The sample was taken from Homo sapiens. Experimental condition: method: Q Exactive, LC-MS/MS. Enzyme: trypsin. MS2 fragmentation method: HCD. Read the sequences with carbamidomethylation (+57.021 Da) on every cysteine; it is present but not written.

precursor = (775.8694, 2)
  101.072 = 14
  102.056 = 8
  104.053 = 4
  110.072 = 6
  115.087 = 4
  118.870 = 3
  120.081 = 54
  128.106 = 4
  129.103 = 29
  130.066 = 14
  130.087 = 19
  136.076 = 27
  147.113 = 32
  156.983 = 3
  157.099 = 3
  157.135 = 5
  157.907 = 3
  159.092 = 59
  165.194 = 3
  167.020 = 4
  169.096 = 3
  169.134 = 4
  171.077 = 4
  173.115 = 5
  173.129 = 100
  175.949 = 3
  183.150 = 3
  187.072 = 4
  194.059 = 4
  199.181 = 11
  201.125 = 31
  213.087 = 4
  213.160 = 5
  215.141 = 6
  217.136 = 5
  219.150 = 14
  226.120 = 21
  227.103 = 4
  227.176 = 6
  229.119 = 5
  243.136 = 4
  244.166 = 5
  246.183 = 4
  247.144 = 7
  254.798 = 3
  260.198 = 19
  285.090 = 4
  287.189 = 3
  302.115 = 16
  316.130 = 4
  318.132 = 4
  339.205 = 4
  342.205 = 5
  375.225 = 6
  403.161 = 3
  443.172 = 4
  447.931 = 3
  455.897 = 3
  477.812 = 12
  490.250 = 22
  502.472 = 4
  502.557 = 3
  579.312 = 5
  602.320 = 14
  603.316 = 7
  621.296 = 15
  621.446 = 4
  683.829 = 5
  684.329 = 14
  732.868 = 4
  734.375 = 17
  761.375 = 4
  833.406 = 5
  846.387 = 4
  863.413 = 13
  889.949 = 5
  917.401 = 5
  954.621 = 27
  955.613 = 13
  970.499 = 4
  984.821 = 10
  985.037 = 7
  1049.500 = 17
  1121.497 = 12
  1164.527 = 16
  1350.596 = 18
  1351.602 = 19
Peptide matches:
* TVWDWELMN[Deamidated]DIK 99%
Elemental formula: C71H103N15O22S; Theoretical neutral mass: 1549.7123 Da; Precursor error: +7.7 ppm; Matched intensity: 51%; Backbone bonds with an ion: 10 of 11; Organism: Homo sapiens
Annotation: 102.06 -> imm(E); 104.05 -> imm(M); 129.10 -> y1-H2O; 130.09 -> y1-NH3; 147.11 -> y1; 159.09 -> imm(W); 173.13 -> a2; 201.13 -> b2; 215.14 -> internal EL-CO; 229.12 -> internal DI; 243.14 -> internal EL; 260.20 -> y2; 302.12 -> internal WD; 316.13 -> internal WE; 375.23 -> y3; 490.25 -> y4; 621.30 -> y5; 734.38 -> y6; 846.39 -> y7-NH3; 863.41 -> y7; 1049.50 -> y8; 1164.53 -> y9; 1350.60 -> y10; 1351.60 -> y10 13C